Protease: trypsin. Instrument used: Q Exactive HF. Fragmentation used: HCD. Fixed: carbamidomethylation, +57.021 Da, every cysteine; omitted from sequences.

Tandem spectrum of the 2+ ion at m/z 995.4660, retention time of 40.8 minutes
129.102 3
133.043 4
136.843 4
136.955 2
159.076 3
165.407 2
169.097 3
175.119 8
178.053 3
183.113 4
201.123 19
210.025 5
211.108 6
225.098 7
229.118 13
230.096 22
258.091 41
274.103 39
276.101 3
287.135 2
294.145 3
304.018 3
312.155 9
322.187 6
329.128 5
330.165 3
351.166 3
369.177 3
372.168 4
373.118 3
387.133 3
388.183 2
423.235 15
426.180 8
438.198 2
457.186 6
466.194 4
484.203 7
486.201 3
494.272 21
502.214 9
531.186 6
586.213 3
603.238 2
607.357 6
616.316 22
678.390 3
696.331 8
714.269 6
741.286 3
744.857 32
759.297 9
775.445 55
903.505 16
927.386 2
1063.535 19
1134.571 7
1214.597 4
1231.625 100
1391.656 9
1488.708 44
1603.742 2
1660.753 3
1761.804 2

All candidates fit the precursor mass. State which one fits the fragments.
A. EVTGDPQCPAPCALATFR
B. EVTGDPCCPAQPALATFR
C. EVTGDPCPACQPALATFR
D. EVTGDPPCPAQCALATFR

Candidate C. Per candidate, the matched b and y ions number 16 for A, 21 for B, 24 for C and 17 for D.

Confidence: 0.99
Peak labels: 175.119 y1, 322.187 y2, 423.235 y3, 494.272 y4, 607.357 y5, 678.390 y6, 775.445 y7, 903.505 y8, 1063.535 y9, 1134.571 y10, 1231.625 y11, 616.316 y11(2+), 1391.656 y12, 696.331 y12(2+), 1488.708 y13, 744.857 y13(2+), 1603.742 y14, 1660.753 y15, 1761.804 y16, 229.118 b2, 330.165 b3, 502.214 b5, 759.297 b7, 927.386 b9, 1214.597 y11-NH3, 211.108 b2-H2O, 312.155 b3-H2O, 369.177 b4-H2O, 484.203 b5-H2O, 741.286 b7-H2O, 201.123 a2, 159.076 int TG, 169.097 int PA, 230.096 int PC-CO, 258.091 int PC, 274.103 int TGD, 329.128 int CPA, 373.118 int DPC, 426.180 int PCPA, 457.186 int PACQ, 586.213 int PCPAC, 714.269 int PCPACQ, 133.043 imm. C(cam)